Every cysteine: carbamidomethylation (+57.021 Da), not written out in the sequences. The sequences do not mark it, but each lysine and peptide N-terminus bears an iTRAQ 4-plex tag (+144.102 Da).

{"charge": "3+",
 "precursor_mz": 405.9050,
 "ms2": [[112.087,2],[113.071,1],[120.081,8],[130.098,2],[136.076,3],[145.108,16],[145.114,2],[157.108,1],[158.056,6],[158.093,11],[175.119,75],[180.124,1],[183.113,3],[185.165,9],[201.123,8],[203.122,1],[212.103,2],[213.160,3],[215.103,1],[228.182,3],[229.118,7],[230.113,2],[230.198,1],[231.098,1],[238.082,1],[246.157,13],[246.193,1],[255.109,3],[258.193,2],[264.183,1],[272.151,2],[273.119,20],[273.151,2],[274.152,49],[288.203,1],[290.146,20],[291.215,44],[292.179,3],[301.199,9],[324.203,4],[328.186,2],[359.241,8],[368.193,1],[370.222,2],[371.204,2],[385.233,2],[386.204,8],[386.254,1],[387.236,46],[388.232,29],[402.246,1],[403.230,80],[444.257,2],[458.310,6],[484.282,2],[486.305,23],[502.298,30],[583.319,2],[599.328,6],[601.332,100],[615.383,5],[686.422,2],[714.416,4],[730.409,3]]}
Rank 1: EIVDLVLDR (99%)
Modifications: only the fixed ones; Molecular formula: C51[13C]3H94N13[15N]O17; Explained intensity: 78%; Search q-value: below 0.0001; Protein: Tubulin alpha-3 chain (Tuba3a, P05214); Protein positions: 113-121; Species: Mus musculus; Precursor neutral mass: 1214.693 Da; Order taken from the database: none
Fragment annotation:
- y1, 175.119
- y2, 290.146
- y3, 403.230
- y4, 502.298
- y5, 615.383
- y6, 730.409
- b1, 274.152
- b2, 387.236
- b3, 486.305
- b4, 601.332
- b5, 714.416
- y1-H2O, 157.108
- y1-NH3, 158.093
- y2-NH3, 273.119
- y3-NH3, 386.204
- b4-H2O, 583.319
- a1, 246.157
- a2, 359.241
- a3, 458.310
- a5, 686.422
- int IV-CO, 185.165
- int DL-CO, 201.123
- int IV, 213.160
- int VD, 215.103
- int DL, 229.118
- int IVD, 328.186
- imm. R-NH3, 112.087
- whole tag, 145.108

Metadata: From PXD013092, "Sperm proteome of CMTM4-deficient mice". Species sampled: Mus musculus. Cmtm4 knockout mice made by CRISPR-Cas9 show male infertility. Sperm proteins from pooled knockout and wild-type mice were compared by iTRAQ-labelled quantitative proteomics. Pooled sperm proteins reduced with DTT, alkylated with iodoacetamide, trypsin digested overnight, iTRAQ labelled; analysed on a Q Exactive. Experimental condition: material: sperm; itraq mix: Cmtm4 knockout and wild type. The enzyme used for digestion was trypsin. Instrument for these spectra: Q Exactive.